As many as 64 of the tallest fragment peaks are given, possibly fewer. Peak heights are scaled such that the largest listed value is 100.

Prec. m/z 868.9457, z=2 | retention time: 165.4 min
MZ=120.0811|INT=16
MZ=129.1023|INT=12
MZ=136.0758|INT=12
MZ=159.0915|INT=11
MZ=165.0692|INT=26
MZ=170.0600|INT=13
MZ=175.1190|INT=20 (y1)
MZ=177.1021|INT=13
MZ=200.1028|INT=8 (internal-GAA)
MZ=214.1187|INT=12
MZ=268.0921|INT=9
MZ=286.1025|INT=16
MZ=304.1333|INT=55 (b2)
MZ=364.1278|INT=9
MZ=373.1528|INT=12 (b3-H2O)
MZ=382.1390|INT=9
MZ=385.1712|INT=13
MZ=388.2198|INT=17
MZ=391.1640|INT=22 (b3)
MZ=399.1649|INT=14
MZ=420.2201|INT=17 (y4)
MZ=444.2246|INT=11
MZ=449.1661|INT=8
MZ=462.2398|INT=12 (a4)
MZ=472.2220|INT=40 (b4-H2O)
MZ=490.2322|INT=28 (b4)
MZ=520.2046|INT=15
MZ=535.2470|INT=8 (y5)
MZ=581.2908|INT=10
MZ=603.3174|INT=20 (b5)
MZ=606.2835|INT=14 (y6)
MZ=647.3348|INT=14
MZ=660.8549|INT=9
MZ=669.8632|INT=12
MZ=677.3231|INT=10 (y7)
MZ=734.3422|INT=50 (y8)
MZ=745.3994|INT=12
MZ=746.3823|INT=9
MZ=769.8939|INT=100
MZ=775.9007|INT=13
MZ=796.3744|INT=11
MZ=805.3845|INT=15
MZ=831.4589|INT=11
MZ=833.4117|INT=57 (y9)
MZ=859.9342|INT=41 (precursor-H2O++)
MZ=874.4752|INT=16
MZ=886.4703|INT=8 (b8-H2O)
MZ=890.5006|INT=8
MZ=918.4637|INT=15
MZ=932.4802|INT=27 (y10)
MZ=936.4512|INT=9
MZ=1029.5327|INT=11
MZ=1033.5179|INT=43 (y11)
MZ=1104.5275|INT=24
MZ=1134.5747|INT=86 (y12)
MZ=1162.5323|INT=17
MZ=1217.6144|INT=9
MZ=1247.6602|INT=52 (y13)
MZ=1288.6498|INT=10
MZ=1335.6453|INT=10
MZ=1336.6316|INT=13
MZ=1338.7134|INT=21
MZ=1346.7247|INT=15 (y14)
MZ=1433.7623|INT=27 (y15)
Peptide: M(ox)K(fo)SVITTVVGAADSASR (85%); or something else (15%)
Formula: C71H125N21O27S
Theoretical neutral mass: 1735.8774 Da
Intensity explained: 52%

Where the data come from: Sample conditions: organism: Synechococcus; treatment: cyanophage infection. Digested with trypsin. MS2 spectra: HCD, acquired on Q Exactive.